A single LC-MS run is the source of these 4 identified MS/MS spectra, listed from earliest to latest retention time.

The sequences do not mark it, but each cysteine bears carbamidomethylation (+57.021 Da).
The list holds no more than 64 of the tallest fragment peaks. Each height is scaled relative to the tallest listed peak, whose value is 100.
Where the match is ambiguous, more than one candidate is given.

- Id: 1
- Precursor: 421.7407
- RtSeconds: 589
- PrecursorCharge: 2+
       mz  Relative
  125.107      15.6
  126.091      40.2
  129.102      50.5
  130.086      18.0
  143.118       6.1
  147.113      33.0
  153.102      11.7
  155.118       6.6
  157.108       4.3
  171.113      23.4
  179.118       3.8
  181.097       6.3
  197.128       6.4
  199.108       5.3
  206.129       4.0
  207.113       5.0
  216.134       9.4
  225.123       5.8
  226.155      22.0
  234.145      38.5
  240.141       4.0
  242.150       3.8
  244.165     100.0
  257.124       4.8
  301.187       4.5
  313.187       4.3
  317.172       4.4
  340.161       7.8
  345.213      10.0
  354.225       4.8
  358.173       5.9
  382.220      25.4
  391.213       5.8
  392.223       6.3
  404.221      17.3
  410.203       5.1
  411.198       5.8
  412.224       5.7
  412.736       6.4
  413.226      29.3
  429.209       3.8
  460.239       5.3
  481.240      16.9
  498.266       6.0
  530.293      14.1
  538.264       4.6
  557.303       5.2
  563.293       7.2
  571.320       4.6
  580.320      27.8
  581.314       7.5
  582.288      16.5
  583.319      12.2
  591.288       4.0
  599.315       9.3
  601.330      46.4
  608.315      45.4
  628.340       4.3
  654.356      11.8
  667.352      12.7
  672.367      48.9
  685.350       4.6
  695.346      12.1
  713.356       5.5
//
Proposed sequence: (ac)-KAAGGATPK
Posterior probability: 99%
Matched intensity: 57%
Residues whose order the peaks leave open: G4-A6
Ions assigned:
* 129.10 = y1-18
* 130.09 = y1-17
* 143.12 = a1
* 147.11 = y1
* 171.11 = b1
* 181.10 = int. TP-18
* 199.11 = int. TP
* 225.12 = b2-17
* 226.16 = y2-18
* 242.15 = b2
* 244.17 = y2
* 257.12 = int. AAGG
* 313.19 = b3
* 345.21 = y3
* 410.20 = b5-17
* 412.74 = p-18^2
* 413.23 = p-17^2
* 481.24 = b6-17
* 498.27 = b6
* 530.29 = y6
* 571.32 = a7
* 582.29 = b7-17
* 583.32 = y7-18
* 599.32 = b7
* 601.33 = y7
* 654.36 = y8-18
* 672.37 = y8

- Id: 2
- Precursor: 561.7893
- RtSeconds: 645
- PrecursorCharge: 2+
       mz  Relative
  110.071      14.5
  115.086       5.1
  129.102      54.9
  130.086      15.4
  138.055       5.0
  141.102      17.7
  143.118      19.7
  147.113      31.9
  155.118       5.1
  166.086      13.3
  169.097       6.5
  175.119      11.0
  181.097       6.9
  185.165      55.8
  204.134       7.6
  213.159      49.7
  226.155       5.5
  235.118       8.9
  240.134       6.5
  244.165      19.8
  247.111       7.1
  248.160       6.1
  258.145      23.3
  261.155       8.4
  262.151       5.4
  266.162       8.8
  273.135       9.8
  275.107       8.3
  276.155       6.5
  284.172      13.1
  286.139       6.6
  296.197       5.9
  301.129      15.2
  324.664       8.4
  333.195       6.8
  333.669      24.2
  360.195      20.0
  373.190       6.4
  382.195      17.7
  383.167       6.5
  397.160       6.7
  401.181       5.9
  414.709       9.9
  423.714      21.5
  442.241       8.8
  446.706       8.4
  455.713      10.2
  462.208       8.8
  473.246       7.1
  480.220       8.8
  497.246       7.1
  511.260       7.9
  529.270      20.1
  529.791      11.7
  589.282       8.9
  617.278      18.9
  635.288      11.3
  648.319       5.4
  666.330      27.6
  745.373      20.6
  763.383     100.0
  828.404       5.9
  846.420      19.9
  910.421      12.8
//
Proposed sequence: LVM(ox)PHSSAHK
Posterior probability: 99%
Matched intensity: 69%
Residues whose order the peaks leave open: L1-V2, S7-A8
Ions assigned:
* 110.07 = immonium H
* 129.10 = y1-18
* 130.09 = y1-17
* 147.11 = y1
* 185.17 = a2
* 213.16 = b2
* 235.12 = int. PH
* 247.11 = int. VM(ox)
* 266.16 = y2-18
* 284.17 = y2
* 296.20 = b3-64
* 324.66 = y6-18^2
* 333.67 = y6^2
* 360.20 = b3
* 373.19 = y7-18^2
* 382.20 = y7^2
* 383.17 = int. HSSA
* 423.71 = y8-64^2
* 442.24 = y4
* 446.71 = y8-18^2
* 455.71 = y8^2
* 480.22 = int. PHSSA
* 511.26 = y5-18
* 529.27 = y5
* 529.79 = p-64^2
* 617.28 = int. PHSSAH
* 648.32 = y6-18
* 666.33 = y6
* 745.37 = y7-18
* 763.38 = y7
* 846.42 = y8-64
* 910.42 = y8

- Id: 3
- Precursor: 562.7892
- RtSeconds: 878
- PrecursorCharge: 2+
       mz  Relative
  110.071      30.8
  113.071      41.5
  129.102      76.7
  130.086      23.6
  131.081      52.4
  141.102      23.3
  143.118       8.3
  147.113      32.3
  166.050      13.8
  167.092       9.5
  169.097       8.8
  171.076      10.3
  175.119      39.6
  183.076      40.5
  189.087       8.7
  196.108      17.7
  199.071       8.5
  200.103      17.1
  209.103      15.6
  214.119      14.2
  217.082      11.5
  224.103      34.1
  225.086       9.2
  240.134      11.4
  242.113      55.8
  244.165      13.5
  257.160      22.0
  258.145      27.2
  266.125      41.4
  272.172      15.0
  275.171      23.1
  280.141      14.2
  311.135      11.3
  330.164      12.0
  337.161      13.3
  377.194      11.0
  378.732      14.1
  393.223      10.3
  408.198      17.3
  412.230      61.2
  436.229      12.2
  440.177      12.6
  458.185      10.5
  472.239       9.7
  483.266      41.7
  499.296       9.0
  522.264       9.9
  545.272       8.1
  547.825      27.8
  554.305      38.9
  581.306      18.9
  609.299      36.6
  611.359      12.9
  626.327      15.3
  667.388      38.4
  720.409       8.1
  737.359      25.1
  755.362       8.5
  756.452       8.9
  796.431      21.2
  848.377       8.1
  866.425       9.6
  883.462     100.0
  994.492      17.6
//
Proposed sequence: (ac)-AQSELAAHQK
Posterior probability: 99%
Matched intensity: 60%
Residues whose order the peaks leave open: A1-Q2
Ions assigned:
* 110.07 = immonium H
* 129.10 = y1-18
* 130.09 = y1-17
* 147.11 = y1
* 189.09 = int. SE-28
* 199.07 = int. SE-18
* 209.10 = int. AH
* 214.12 = a2
* 217.08 = int. SE
* 224.10 = b2-18
* 225.09 = b2-17
* 242.11 = b2
* 257.16 = y2-18
* 258.15 = y2-17
* 266.13 = int. HQ
* 275.17 = y2
* 280.14 = int. AAH
* 311.14 = b3-18
* 330.16 = int. SEL
* 337.16 = int. AHQ
* 393.22 = int. LAAH
* 408.20 = int. AAHQ
* 412.23 = y3
* 440.18 = b4-18
* 458.19 = b4
* 483.27 = y4
* 554.31 = y5
* 667.39 = y6
* 796.43 = y7
* 883.46 = y8
* 994.49 = y9-17

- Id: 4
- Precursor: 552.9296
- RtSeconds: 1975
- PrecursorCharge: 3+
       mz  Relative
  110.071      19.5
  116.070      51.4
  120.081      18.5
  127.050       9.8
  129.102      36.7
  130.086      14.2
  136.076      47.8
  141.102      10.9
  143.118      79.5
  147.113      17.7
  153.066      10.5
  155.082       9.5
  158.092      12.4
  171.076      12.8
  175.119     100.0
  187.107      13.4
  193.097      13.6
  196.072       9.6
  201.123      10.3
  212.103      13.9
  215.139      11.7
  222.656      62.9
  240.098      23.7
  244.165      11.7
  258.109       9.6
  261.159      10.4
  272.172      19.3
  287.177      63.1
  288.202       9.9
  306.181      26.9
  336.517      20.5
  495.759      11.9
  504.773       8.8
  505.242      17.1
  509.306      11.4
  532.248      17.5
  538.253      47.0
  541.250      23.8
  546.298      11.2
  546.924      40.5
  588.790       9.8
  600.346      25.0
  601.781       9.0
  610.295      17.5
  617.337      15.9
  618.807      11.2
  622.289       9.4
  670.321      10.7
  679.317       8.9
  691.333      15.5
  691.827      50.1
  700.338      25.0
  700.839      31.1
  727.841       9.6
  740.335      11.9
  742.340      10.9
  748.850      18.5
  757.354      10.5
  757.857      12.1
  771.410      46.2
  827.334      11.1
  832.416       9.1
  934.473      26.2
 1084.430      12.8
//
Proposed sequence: (ac)-TNYNDRYDEIRR
Posterior probability: 99%
Matched intensity: 46%
Residues whose order the peaks leave open: N4-D8, I10-R11
Ions assigned:
* 116.07 = a1
* 136.08 = immonium Y
* 158.09 = y1-17
* 175.12 = y1
* 222.66 = y3^2
* 240.10 = b2-18
* 258.11 = b2
* 287.18 = y4^2
* 495.76 = y7-17^2
* 505.24 = y11^3
* 546.92 = p-18^3
* 610.30 = y9-17^2
* 618.81 = y9^2
* 691.33 = y10-18^2
* 691.83 = y10-17^2
* 700.34 = y10^2
* 700.84 = y10^2 isotope
* 748.85 = y11-17^2
* 757.35 = y11^2
* 757.86 = y11^2 isotope
* 1084.43 = b8

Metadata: organism=Homo sapiens. The sample: clinical group: histologically normal; time: adult; material: B cells; extract: SDS-PAGE gel protein fractionation; method: gel fractionation, LTQ Orbitrap Elite; fraction: 18. The protease used was trypsin. Tandem mass spectra were obtained by HCD.